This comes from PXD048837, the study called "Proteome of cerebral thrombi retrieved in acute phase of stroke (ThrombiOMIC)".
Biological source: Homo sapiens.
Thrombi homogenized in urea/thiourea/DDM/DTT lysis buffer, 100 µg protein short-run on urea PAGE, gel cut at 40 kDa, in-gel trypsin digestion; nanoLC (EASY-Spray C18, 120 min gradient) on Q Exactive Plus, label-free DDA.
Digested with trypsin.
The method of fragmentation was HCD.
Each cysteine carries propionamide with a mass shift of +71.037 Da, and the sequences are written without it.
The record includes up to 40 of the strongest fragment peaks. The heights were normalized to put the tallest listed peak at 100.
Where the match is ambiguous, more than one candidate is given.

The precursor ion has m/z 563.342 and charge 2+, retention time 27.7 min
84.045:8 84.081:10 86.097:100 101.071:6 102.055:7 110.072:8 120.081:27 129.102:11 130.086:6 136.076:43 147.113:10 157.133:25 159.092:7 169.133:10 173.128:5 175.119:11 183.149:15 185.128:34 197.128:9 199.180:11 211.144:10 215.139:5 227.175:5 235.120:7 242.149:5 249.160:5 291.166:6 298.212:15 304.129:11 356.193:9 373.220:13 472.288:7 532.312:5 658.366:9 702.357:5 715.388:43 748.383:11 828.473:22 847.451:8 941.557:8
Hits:
  ALLLGWVPTR	firm
Mods: none; Chemical formula: C54H88N14O12; Calculated mass: 1124.6706 Da; Intensity explained: 59%; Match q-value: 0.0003; Neutral mass: 1124.669 Da; Residues the ladder does not order: A1-L2, P8-T9
Labelled peaks: {"175.119": "y1+", "373.220": "y3+", "472.288": "y4+", "658.366": "y5+", "715.388": "y6+", "828.473": "y7+", "941.557": "y8+", "185.128": "b2+", "298.212": "b3+", "356.193": "y3-NH3+", "157.133": "a2+", "169.133": "int VP-CO", "197.128": "int VP", "199.180": "int LL-CO", "227.175": "int LL", "86.097": "Imm-L/I", "159.092": "Imm-W"}
Another precursor seems to contribute: GTYIPVPIVSELQSGK [z=3] - y1+ 147.113, y3+ 291.166, y5+ 532.312, y7+ 748.383, y8+ 847.451